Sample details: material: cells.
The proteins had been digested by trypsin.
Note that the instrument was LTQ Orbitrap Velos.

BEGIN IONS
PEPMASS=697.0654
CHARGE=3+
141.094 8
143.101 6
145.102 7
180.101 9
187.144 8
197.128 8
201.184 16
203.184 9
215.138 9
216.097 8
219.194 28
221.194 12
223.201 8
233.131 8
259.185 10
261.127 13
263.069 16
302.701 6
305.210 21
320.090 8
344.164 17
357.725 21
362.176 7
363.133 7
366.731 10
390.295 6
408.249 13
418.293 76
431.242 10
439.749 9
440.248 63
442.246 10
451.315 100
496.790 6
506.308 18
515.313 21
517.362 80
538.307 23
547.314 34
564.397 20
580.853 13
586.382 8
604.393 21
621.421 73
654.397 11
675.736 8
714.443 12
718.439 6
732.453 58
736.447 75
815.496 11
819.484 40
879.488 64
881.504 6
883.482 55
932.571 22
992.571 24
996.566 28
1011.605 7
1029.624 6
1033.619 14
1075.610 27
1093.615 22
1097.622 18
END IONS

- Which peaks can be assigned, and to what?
  y1+ +K[+304.2054]: 451.315
y2+ +L: 564.397
y3+ +G: 621.421
y4+ +D: 736.447
y5+ +M[+15.9949]: 883.482
y5++: 442.246
y6+ +L: 996.566
y7+ +T: 1097.622
b1+ +[+304.2054]-I: 418.293
b2+ +V: 517.362
b3+ +S: 604.393
b4+ +Q: 732.453
b5+ +M[+15.9949]: 879.488
b6+ +L: 992.571
b7+ +T: 1093.615
y3-NH3++: 302.701
y4-H2O+: 718.439
y5-CH4SO+: 819.484
y6-CH4SO+: 932.571
y7-CH4SO+: 1033.619
b3-H2O+: 586.382
b4-H2O+: 714.443
b7-CH4SO+: 1029.624
b7-H2O+: 1075.610
internal LT-CO: 187.144
internal LT-H2O: 197.128
internal LT: 215.138
internal SQ: 216.097
internal M[+15.9949]L-CO: 233.131
internal M[+15.9949]L: 261.127
internal M[+15.9949]D: 263.069
internal M[+15.9949]DG: 320.090
internal SQM[+15.9949]: 363.133
intact tag: 305.210

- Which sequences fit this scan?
  [+304.2054]-IVSQM[+15.9949]LTLM[+15.9949]DGLK[+304.2054]
Est. probability: 0.99

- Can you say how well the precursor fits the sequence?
  Theoretical m/z = 697.0667, thus error = -1.9 ppm.

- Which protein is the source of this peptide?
  Cell division cycle protein 48 (hCdc48, B5Y3R0), residues 321 to 333.

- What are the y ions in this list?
  y1, y2, y3, y4, y5, y6 and y7.